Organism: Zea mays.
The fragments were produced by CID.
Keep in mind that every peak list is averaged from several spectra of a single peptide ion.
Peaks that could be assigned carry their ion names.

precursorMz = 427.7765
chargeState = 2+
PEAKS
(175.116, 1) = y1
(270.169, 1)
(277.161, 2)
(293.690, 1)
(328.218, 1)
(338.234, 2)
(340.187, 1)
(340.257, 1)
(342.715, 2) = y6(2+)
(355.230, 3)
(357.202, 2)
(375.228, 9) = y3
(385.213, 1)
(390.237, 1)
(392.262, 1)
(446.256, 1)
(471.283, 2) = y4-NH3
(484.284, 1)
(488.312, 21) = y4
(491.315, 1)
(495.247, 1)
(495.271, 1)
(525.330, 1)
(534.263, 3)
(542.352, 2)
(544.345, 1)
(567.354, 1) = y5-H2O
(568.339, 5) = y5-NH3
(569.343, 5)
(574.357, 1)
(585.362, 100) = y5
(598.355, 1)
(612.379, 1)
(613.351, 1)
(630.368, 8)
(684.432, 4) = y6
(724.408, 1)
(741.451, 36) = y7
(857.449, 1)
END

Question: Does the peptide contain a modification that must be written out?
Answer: No, there is none to report.

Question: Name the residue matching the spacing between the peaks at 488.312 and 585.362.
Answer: The gap comes to 97.050. The residue that fits is proline (P), residue mass 97.053.

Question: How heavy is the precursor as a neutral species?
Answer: It comes to 853.538 Da, via (m/z − 1.00728) × 2.

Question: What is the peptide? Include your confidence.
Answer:
#1 IGVPLVTR | secure

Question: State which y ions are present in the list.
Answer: y1, y3, y4, y5, y6 and y7.